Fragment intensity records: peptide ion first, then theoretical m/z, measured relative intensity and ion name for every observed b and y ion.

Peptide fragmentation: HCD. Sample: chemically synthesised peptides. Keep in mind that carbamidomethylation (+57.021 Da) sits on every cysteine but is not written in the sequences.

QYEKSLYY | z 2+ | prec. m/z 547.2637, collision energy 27
182.0812 100 y1
292.1292 5 b2
345.1445 55 y2
421.1718 2 b3
456.7267 9 b7 2+
549.2667 1 b4
636.2988 1 b5
673.3555 10 y5
749.3828 7 b6
802.3981 22 y6
912.4462 9 b7
965.4615 7 y7

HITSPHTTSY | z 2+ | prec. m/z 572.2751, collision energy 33
182.0812 38 y1
251.1503 100 b2
269.1132 30 y2
337.1745 71 b6 2+
352.1979 7 b3
370.1609 8 y3
387.6983 52 b7 2+
438.2221 15 b8 2+
439.2299 19 b4
471.2086 3 y4
481.7382 20 b9 2+
536.2827 20 b5
608.2675 16 y5
673.3416 24 b6
705.3203 47 y6
792.3522 6 y7
893.4000 44 y8
962.4690 11 b9
1006.4840 15 y9

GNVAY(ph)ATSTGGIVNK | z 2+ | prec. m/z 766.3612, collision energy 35
136.0737 3 immonium Y
147.1128 17 y1
172.0717 100 b2
261.1557 41 y2
271.1401 57 b3
342.1772 16 b4
360.2242 37 y3
473.3082 5 y4
530.3297 6 y5
587.3511 28 y6
688.3988 16 y7
775.4308 27 y8
876.4785 26 y9
947.5156 46 y10
1190.5453 43 y11
1261.5824 18 y12

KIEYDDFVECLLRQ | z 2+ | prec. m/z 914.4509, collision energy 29
147.0764 12 y1
242.1863 43 b2
303.1775 45 y2
371.2289 57 b3
416.2616 26 y3
529.3456 19 y4
534.2922 24 b4
649.3192 50 b5
689.3763 64 y5
764.3461 50 b6
818.4189 100 y6
841.4163 74 b13 2+
911.4146 19 b7
917.4873 67 y7
1010.4829 21 b8
1064.5558 83 y8
1139.5255 12 b9
1179.5826 67 y9
1294.6096 60 y10
1299.5562 5 b10
1412.6403 2 b11
1457.6730 31 y11
1586.7156 12 y12

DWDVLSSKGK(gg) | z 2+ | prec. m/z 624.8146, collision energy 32
261.1557 19 y1
302.1135 44 b2
318.1772 12 y2
417.1405 100 b3
446.2722 19 y3
516.2089 17 b4
533.3042 23 y4
620.3362 71 y5
733.4203 65 y6
832.4887 20 y7
947.5156 41 y8

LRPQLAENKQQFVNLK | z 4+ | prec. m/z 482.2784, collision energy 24
147.1128 4 y1
248.1555 9 b4 2+
260.1969 3 y2
270.1924 11 b2
304.6976 34 b5 2+
310.6920 1 y5 2+
340.2161 28 b6 2+
374.2398 7 y3
404.7374 4 b7 2+
440.2420 8 y11 3+
473.3082 10 y4
477.9367 2 y12 3+
495.3038 61 b4
502.7980 6 y8 2+
552.9738 23 y14 3+
559.8195 33 y9 2+
589.8356 3 b10 2+
605.0075 7 y15 3+
608.3879 39 b5
620.3766 10 y5
624.3408 84 y10 2+
653.8649 5 b11 2+
659.8593 100 y11 2+
679.4250 6 b6
716.4014 15 y12 2+
727.3992 1 b12 2+
748.4352 4 y6
876.4938 6 y7